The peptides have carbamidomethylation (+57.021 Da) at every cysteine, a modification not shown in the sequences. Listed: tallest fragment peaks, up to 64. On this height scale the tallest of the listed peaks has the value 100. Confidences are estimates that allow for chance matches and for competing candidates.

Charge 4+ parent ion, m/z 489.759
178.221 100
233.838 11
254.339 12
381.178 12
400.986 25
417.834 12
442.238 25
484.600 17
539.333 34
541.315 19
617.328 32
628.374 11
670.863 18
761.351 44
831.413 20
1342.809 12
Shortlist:
1) K(+114.04)GAAVDGGK(+114.04)LDVGNAEVK | 35%
2) other | 65%
Peak annotations: 617.328: y6, 442.238: b4, 831.413: y8, 541.315: b5

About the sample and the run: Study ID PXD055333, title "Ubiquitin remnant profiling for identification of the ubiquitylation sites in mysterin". The sample is from Homo sapiens. Experimental condition: strain: HEK293T; material: cells; genotype: mysterin RING finger and RZ finger mutant (H4014N/H4509A) overexpression; extract: K-ε-GG ubiquitin remnant peptide enrichment. The digesting enzyme was trypsin. The peptide ions were fragmented by HCD; the mass spectrometer was Orbitrap Fusion Lumos.